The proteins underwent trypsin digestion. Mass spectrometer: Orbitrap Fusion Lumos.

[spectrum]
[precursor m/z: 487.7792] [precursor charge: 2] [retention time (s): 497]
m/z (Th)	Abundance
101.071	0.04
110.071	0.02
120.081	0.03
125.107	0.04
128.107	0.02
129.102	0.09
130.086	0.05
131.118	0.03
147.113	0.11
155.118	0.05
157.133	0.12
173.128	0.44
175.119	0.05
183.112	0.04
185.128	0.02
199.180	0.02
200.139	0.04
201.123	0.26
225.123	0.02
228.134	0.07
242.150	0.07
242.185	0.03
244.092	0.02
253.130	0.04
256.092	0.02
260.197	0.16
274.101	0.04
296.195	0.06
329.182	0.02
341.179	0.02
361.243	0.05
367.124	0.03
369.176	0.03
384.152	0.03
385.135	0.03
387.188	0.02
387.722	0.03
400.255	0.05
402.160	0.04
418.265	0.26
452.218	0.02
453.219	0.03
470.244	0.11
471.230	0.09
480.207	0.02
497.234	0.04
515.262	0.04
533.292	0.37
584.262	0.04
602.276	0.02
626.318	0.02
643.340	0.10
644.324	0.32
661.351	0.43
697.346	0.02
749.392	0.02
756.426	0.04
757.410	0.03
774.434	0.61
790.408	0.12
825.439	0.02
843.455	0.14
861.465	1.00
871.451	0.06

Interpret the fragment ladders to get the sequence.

Precursor m/z 487.7792 at 2+ works out to 973.544 Da neutral mass.

y ions: C-terminus first, starting mass water plus a proton (19.018):
y1 147.113: +128.095 = K
y2 260.197: +113.084 = L/I
y3 361.243: +101.046 = T
y4 418.265: +57.022 = G
y5 533.292: +115.027 = D
y6 661.351: +128.059 = Q
y7 774.434: +113.083 = L/I
y8 861.465: +87.031 = S
How far from the last y ion to MH+? 113.09 = L/I

The matched peptide is LSLQDGTLK, calculated mass 973.544 Da. The steps do not tell L from I, so the letters chosen there are not shown by the ladders.

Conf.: 99%
Peak identities:
- 861.465: y8
- 774.434: y7
- 173.128: a2
- 661.351: y6
- 533.292: y5
- 644.324: y6-NH3
- 201.123: b2
- 418.265: y4
- 260.197: y2
- 843.455: y8-H2O
- 147.113: y1
- 643.340: y6-H2O
- 129.102: y1-H2O
- 242.150: internal-LQ
- 296.195: b3-H2O
- 130.086: y1-NH3
- 361.243: y3
- 400.255: y4-H2O
- 756.426: y7-H2O
- 101.071: Q immonium
- 183.112: b2-H2O
- 274.101: internal-DGT
- 402.160: internal-QDGT
- 387.722: y7++
- 242.185: y2-H2O
- 757.410: y7-NH3
- 244.092: internal-QD
- 387.188: internal-DGTL
- 256.092: internal-DGT-H2O
- 697.346: b7-H2O
- 329.182: internal-SLQ